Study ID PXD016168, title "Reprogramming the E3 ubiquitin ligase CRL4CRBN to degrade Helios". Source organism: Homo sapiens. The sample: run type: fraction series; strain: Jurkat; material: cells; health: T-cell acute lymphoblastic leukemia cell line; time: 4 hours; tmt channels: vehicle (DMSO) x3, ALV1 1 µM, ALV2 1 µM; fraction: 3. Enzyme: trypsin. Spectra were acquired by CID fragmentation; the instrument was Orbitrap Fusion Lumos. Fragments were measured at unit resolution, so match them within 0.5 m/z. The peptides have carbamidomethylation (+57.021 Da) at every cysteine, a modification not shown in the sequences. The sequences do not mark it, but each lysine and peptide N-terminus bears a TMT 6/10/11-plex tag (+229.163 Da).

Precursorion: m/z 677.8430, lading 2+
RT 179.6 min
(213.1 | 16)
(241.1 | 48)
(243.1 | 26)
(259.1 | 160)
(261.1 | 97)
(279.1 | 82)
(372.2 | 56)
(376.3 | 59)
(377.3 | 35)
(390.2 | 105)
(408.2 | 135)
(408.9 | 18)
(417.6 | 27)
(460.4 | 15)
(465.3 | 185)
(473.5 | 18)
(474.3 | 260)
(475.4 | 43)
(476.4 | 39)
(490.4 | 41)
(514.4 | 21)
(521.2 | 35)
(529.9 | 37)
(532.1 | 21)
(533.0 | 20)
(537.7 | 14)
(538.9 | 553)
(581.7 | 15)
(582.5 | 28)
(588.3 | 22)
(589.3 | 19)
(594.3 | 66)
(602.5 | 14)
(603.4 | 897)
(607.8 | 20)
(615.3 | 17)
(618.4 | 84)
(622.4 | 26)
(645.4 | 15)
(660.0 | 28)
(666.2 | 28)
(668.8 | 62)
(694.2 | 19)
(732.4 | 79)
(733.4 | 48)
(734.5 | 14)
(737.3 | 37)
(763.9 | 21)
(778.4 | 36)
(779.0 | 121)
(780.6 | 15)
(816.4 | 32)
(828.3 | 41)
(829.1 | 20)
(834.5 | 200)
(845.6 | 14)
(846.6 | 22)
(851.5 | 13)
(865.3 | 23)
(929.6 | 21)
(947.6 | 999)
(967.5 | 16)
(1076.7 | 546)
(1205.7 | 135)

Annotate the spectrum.
279.1 (y2), 408.2 (y3), 521.2 (y4), 622.4 (y5), 737.3 (y6), 865.3 (y7), 377.3 (b1), 490.4 (b2), 618.4 (b3), 733.4 (b4), 834.5 (b5), 947.6 (b6), 1076.7 (b7), 1205.7 (b8), 261.1 (y2-H2O), 390.2 (y3-H2O), 816.4 (b5-H2O), 929.6 (b6-H2O), 668.8 (p-H2O++), 734.5 (b4 isotope)

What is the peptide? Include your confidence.
FLQDTIEEM
P(correct): 99%

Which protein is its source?
Mitochondrial proton/calcium exchanger protein (LETM1, O95202), residues 263 to 271.

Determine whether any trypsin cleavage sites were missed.
No site was missed.

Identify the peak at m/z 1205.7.
You are looking at b8 at m/z 1205.7, which corresponds to the first 8 residues (FLQDTIEE), charge 1+.

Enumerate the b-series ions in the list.
b1, b2, b3, b4, b5, b6, b7 and b8.